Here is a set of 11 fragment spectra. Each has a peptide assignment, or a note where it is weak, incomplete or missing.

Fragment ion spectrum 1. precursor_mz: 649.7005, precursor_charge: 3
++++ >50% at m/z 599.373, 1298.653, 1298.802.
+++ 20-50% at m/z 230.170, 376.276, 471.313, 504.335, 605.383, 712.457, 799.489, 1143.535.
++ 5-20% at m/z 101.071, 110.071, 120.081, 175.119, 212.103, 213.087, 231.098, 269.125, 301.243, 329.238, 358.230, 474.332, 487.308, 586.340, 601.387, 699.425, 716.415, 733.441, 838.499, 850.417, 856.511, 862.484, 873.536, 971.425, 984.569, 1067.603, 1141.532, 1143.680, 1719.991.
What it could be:
1) [TMT6plex]-QIQLSGQTEQTQK[TMT6plex], 99%
Fragment assignments: Q immonium 101.071; TE-18 internal 213.087; tag ion 230.170; TE internal 231.098; b1 358.230; y1 376.276; b2 471.313; y2-17 487.308; y2 504.335; b3 599.373; y3 605.383; b4 712.457; y4-17 716.415; y4 733.441; b5 799.489; b6-18 838.499; b6 856.511; y5 862.484; b7 984.569; b8-18 1067.603

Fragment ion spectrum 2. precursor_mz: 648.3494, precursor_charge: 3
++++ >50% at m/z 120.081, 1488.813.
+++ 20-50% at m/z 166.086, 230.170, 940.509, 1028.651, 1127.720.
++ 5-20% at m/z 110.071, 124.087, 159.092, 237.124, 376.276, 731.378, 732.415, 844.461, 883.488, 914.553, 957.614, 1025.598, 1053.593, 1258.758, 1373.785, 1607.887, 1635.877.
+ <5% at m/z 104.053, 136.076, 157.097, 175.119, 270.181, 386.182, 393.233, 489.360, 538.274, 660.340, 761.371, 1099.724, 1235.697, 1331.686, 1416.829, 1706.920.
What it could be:
1) [TMT6plex]-EQLK[TMT6plex]AVMDDFAAF, 99%
Fragment assignments: M immonium 104.053; F immonium 120.081; y1 166.086; tag ion 230.170; y2 237.124; b4 957.614; b5 1028.651; a6 1099.724; b6 1127.720; b7 1258.758; b8 1373.785; b9 1488.813; a10 1607.887; b10 1635.877; b11 1706.920

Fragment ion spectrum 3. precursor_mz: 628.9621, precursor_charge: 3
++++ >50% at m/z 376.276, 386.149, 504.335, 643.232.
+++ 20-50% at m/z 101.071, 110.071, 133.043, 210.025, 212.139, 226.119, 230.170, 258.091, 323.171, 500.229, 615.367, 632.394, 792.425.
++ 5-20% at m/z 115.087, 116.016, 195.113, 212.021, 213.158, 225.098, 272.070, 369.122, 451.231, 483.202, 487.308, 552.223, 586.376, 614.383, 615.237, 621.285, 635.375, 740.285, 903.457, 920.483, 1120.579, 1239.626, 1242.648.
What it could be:
1) C[Carbamidomethyl]PQPC[Carbamidomethyl]PPQQC[Carbamidomethyl]QQK[TMT6plex], 99%
Fragment assignments: Q immonium 101.071; a1 133.043; PP internal 195.113; PQ internal 226.119; tag ion 230.170; b2 258.091; PQP internal 323.171; b3-17 369.122; y1 376.276; b3 386.149; PPQQ internal 451.231; b4 483.202; y2-17 487.308; y2 504.335; y3-18 614.383; a5 615.237; y3-17 615.367; y3 632.394; b5 643.232; b6 740.285; y4 792.425; y5-17 903.457; y5 920.483; y8 1242.648

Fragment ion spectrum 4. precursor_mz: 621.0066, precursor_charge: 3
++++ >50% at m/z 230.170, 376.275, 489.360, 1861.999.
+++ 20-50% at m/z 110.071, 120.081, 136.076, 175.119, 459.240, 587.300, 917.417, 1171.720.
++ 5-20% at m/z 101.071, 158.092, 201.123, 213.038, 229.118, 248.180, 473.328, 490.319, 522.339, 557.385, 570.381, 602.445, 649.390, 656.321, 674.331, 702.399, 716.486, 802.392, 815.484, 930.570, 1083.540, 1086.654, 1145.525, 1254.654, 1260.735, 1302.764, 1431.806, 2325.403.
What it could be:
1) [TMT6plex]-N[Deamidated]NQSQDLDNLIK[TMT6plex], 50%
2) [TMT6plex]-NN[Deamidated]QSQDLDNLIK[TMT6plex], 45%
The fragments leave the site open.
Fragment assignments under the best match: Q immonium 101.071; tag ion 230.170; y1 376.275; b2 459.240; y2 489.360; b3 587.300; y3 602.445; b4-18 656.321; b4 674.331; y4 716.486; b5 802.392; b6 917.417; b8 1145.525

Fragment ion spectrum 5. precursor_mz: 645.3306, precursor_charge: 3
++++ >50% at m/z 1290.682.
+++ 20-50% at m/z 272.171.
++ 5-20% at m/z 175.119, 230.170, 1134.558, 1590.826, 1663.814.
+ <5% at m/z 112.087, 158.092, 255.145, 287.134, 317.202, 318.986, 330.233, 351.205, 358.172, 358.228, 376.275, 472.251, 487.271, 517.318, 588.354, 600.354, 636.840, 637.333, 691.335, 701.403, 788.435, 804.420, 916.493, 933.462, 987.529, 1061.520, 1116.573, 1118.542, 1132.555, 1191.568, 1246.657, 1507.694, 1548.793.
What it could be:
1) [TMT6plex]-STVAGESGSADTVRDPR, 90%
Fragment assignments: R-17 immonium 112.087; y1-17 158.092; y1 175.119; tag ion 230.170; y2-17 255.145; y2 272.171; b1 317.202; DTVR internal 472.251; b3 517.318; b4 588.354; b11 1191.568

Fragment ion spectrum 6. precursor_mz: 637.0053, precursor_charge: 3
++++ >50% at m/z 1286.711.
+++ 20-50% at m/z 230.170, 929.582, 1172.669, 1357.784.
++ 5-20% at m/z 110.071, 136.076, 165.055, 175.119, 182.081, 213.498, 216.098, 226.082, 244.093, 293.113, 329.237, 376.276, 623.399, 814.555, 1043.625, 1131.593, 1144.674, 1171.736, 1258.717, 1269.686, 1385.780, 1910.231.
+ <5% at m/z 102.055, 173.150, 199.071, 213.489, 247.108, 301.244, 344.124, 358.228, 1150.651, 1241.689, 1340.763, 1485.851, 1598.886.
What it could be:
1) [TMT6plex]-QVK[TMT6plex]DNENVVNEY, 99%
Fragment assignments: E immonium 102.055; Y immonium 136.076; y1 182.081; NE-28 internal 216.098; NE-18 internal 226.082; tag ion 230.170; NE internal 244.093; y2-18 293.113; b1 358.228; b3 814.555; b4 929.582; b5 1043.625; a6 1144.674; b6 1172.669; a7 1258.717; b7-17 1269.686; b7 1286.711; a8 1357.784; b8 1385.780; b10 1598.886

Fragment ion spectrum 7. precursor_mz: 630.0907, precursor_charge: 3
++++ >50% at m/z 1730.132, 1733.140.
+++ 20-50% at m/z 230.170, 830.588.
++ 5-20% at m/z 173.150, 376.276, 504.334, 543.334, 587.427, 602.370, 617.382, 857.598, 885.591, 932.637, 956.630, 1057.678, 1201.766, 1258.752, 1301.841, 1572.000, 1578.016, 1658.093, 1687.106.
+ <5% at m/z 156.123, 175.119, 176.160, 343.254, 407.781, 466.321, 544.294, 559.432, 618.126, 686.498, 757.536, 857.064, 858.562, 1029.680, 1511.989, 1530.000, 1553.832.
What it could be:
1) [TMT6plex]-K[TMT6plex]VAGAATPK[TMT6plex]K[TMT6plex] selected as M+1, 99%
Fragment assignments: tag ion 230.170; y1 376.276; b4^2 407.781; y4^2 466.321; a1 559.432; b1 587.427; b2 686.498; b3 757.536; y3 830.588; a5 857.598; b5 885.591; b6 956.630; a7 1029.680; b7 1057.678; y8 1201.766; b9 1511.989

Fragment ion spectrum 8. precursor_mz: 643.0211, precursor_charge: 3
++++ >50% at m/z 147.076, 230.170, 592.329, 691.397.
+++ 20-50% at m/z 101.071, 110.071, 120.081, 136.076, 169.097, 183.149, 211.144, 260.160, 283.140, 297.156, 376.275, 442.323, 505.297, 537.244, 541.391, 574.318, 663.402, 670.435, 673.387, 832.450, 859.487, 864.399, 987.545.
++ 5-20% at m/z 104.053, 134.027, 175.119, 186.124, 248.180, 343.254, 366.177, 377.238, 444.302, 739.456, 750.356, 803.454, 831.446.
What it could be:
1) [TMT6plex]-FQSVPAQPGQTSPLLQ, 99%
Fragment assignments: Q immonium 101.071; F immonium 120.081; y1 147.076; tag ion 230.170; y2 260.160; QPG internal 283.140; PAQ internal 297.156; b1 377.238; b2 505.297; b3-18 574.318; b3 592.329; a4 663.402; b4-18 673.387; b4 691.397; b6 859.487; b7 987.545

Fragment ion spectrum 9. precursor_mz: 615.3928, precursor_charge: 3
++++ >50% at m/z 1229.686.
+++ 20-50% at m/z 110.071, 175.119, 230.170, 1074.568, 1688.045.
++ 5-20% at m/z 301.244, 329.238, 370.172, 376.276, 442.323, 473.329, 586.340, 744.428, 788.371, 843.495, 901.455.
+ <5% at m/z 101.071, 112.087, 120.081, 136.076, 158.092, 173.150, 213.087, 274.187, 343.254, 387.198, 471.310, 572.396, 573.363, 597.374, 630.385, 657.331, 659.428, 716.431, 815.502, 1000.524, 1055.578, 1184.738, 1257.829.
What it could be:
1) [TMT6plex]-LQDQLK[TMT6plex]SPVK[TMT6plex] selected as M+1, 90%
Fragment assignments: Q immonium 101.071; tag ion 230.170; b1 343.254; y1 376.276; b2 471.310; y3 572.396; b3 586.340; y4 659.428; b6 1184.738; y7 1257.829

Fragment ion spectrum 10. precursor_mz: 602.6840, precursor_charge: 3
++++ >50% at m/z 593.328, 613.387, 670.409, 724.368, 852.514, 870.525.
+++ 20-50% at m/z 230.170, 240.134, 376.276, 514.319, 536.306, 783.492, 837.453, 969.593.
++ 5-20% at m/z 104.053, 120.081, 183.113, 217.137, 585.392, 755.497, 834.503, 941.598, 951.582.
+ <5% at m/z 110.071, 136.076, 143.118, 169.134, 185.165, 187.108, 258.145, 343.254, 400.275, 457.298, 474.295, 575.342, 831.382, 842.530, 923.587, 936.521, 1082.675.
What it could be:
1) [TMT6plex]-GLGGVGLSVIMGC[Carbamidomethyl]K[TMT6plex], 99%
Fragment assignments: M immonium 104.053; SV internal 187.108; tag ion 230.170; GLS-18 internal 240.134; GLS internal 258.145; y1 376.276; b2 400.275; b3 457.298; b4 514.319; y2 536.306; a5 585.392; y3 593.328; b5 613.387; b6 670.409; y4 724.368; a7 755.497; b7 783.492; y5 837.453; a8 842.530; b8-18 852.514; b8 870.525; y6 936.521; a9 941.598; b9-18 951.582; b9 969.593; b10 1082.675

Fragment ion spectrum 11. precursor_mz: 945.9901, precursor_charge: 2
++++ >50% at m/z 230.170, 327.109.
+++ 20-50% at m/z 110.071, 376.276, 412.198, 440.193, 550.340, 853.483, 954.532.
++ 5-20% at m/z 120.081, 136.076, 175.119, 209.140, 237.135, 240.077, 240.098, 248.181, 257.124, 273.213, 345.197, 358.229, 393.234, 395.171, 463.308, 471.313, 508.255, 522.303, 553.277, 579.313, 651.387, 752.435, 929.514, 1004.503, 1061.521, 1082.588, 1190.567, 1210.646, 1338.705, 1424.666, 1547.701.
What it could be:
1) [TMT6plex]-YWPQEAGEYAVHVL, 55%
Fragment assignments: H immonium 110.071; Y immonium 136.076; tag ion 230.170; b1 393.234; b2 579.313; b6 1004.503; b7 1061.521; b8 1190.567; b10 1424.666

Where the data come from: Sample from Homo sapiens. Proteins were subjected to digestion with trypsin. Note that the instrument was Q Exactive HF-X. Charge deconvolution was applied to those fragments whose charge was readable.